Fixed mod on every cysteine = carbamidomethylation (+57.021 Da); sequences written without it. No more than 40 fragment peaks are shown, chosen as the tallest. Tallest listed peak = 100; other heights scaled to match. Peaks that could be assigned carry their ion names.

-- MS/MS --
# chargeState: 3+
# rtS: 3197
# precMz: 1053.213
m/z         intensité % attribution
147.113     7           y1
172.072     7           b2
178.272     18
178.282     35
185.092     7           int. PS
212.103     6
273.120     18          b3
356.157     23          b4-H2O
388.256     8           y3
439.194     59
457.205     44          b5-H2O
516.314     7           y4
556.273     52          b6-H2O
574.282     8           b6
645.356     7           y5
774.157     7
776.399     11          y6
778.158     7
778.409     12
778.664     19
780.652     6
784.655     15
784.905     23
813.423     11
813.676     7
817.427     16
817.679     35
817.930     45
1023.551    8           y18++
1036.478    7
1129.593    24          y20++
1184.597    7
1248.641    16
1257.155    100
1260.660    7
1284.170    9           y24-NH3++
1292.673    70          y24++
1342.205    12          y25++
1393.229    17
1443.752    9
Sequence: (carb)-AGTTTVAPSAPDISANSRSLSQILMEQLQK
Probability: 0.40
Could also be: another sequence or form (0.60)
Measured neutral mass: 3156.617 Da

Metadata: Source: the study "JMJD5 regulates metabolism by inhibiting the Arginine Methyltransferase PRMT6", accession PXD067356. Organisms in this study: Homo sapiens and Mus musculus. Sample details: genotype: JMJD5 catalytically dead mutant. Proteolysis: trypsin. Instrument: Orbitrap Fusion Lumos; fragmentation: HCD.